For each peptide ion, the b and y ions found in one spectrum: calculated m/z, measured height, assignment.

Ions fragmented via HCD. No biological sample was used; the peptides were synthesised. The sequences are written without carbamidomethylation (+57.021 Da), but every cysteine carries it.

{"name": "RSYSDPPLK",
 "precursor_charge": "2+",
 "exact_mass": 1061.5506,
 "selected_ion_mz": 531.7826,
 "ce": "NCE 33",
 "mz": [147.113, 260.197, 353.661, 357.250, 454.302, 494.236, 609.263, 706.315, 916.452],
 "intensity": [5, 1, 3, 10, 66, 1, 100, 8, 3],
 "ann": ["y1", "y2", "b6++", "y3", "y4", "b4", "b5", "b6", "b8"]}

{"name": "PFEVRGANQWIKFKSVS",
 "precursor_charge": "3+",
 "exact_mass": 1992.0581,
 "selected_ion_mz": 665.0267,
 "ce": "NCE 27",
 "mz": [245.128, 500.254, 593.294, 695.409, 808.493, 851.465, 874.976, 948.510, 999.501],
 "intensity": [33, 100, 100, 67, 67, 67, 67, 67, 33],
 "ann": ["b2", "b9++", "b10++", "y6", "y7", "b14++", "y15++", "y16++", "b9"]}

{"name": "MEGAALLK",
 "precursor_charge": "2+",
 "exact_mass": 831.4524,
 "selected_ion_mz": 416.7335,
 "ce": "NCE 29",
 "mz": [147.113, 260.197, 261.090, 318.112, 373.281, 444.318, 515.355, 572.377, 701.419],
 "intensity": [12, 22, 26, 3, 10, 8, 4, 100, 76],
 "ann": ["y1", "y2", "b2", "b3", "y3", "y4", "y5", "y6", "y7"]}

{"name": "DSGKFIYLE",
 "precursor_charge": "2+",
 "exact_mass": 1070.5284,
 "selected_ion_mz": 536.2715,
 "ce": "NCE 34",
 "mz": [148.060, 203.066, 261.145, 388.183, 406.203, 535.251, 648.335, 811.398, 869.477, 924.483],
 "intensity": [100, 7, 49, 9, 2, 13, 35, 39, 3, 5],
 "ann": ["y1", "b2", "y2", "b4", "b7++", "b5", "b6", "b7", "y7", "b8"]}

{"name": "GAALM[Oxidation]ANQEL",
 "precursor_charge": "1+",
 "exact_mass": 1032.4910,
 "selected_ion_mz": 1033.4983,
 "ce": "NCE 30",
 "mz": [132.102, 200.103, 313.187, 389.203, 460.222, 531.260, 574.283, 645.302, 721.319, 773.361, 902.404],
 "intensity": [12, 98, 69, 24, 100, 72, 36, 60, 23, 23, 22],
 "ann": ["y1", "b3", "b4", "y3", "b5", "b6", "y5", "b7", "y6", "b8", "b9"]}

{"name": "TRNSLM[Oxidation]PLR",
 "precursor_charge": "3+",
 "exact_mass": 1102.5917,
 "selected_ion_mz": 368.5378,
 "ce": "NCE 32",
 "mz": [175.119, 193.132, 230.119, 258.156, 286.661, 288.203, 372.199, 385.256, 459.231, 532.291, 572.315],
 "intensity": [38, 6, 5, 7, 2, 9, 11, 100, 63, 18, 42],
 "ann": ["y1", "y3++", "b4++", "b2", "b5++", "y2", "b3", "y3", "b4", "y4", "b5"]}

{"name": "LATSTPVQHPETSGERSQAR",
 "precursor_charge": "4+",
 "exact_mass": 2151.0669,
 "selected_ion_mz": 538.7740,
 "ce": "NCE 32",
 "mz": [175.119, 185.128, 286.176, 406.534, 445.726, 452.220, 494.906, 496.249, 527.929, 560.280, 571.309, 593.963, 609.297, 622.973, 636.313, 656.656, 659.992, 675.338, 677.827, 680.335, 741.856, 791.390, 839.916, 890.444, 933.956],
 "intensity": [2, 22, 3, 6, 1, 4, 3, 5, 6, 100, 1, 29, 50, 10, 2, 27, 4, 1, 31, 10, 21, 8, 41, 4, 3],
 "ann": ["y1", "b2", "b3", "y11+++", "y8++", "y12+++", "y13+++", "y9++", "y14+++", "y15+++", "b6", "y16+++", "y11++", "y17+++", "b18+++", "y18+++", "b19+++", "b13++", "y12++", "y19+++", "y13++", "y14++", "y15++", "y8", "y17++"]}

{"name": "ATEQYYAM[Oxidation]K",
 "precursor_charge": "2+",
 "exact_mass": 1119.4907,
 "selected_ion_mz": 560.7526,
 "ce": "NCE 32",
 "mz": [147.113, 173.092, 264.628, 294.148, 302.135, 346.160, 365.185, 410.189, 430.193, 474.710, 525.234, 528.249, 593.257, 691.312, 819.371, 948.413, 1049.461],
 "intensity": [19, 53, 1, 39, 6, 5, 75, 5, 8, 2, 6, 78, 5, 100, 54, 56, 6],
 "ann": ["y1", "b2", "y4++", "y2", "b3", "y5++", "y3", "y6++", "b4", "y7++", "y8++", "y4", "b5", "y5", "y6", "y7", "y8"]}

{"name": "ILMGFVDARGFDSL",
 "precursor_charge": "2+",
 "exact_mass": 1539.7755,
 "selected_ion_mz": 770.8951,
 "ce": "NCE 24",
 "mz": [132.102, 219.134, 227.175, 334.161, 358.216, 415.237, 538.251, 562.306, 563.780, 657.811, 661.374, 661.832, 694.352, 705.348, 714.353, 765.389, 776.401, 880.416, 979.484, 1003.539, 1126.553, 1183.574, 1207.629, 1314.615, 1322.656, 1427.699],
 "intensity": [8, 11, 100, 6, 12, 9, 3, 14, 2, 61, 10, 10, 6, 20, 16, 20, 5, 48, 50, 7, 22, 77, 8, 80, 6, 6],
 "ann": ["y1", "y2", "b2", "y3", "b3", "b4", "y5", "b5", "y10++", "y12++", "b6", "b12++", "y6", "b13++", "y13++", "y7", "b7", "y8", "y9", "b9", "y10", "y11", "b11", "y12", "b12", "y13"]}

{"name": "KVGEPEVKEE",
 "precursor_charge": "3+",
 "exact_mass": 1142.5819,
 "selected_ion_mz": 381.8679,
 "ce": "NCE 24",
 "mz": [148.060, 207.621, 228.171, 252.637, 256.147, 277.103, 285.192, 320.669, 365.685, 405.198, 414.235, 498.772, 504.266, 511.287, 633.309, 640.330, 730.362, 739.398],
 "intensity": [7, 2, 30, 9, 2, 6, 9, 3, 63, 51, 100, 3, 86, 26, 16, 17, 4, 1],
 "ann": ["y1", "b4++", "b2", "y4++", "b5++", "y2", "b3", "b6++", "y6++", "y3", "b4", "b9++", "y4", "b5", "y5", "b6", "y6", "b7"]}

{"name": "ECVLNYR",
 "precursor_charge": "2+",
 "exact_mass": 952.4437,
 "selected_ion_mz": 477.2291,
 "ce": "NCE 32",
 "mz": [175.119, 290.081, 338.182, 389.149, 412.708, 452.225, 565.309, 664.378, 824.408],
 "intensity": [12, 14, 19, 2, 1, 54, 100, 77, 6],
 "ann": ["y1", "b2", "y2", "b3", "y6++", "y3", "y4", "y5", "y6"]}

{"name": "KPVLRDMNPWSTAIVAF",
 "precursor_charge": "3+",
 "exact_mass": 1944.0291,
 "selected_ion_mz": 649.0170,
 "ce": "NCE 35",
 "mz": [166.086, 226.155, 237.123, 325.223, 336.192, 477.763, 526.289, 619.329, 662.845, 709.436, 713.369, 748.888, 805.430, 854.964, 890.482, 954.519, 1237.651],
 "intensity": [100, 2, 46, 1, 3, 3, 9, 14, 12, 1, 19, 74, 27, 4, 1, 6, 1],
 "ann": ["y1", "b2", "y2", "b3", "y3", "b8++", "b9++", "b10++", "b11++", "b6", "b12++", "b13++", "b14++", "b15++", "b16++", "b8", "b10"]}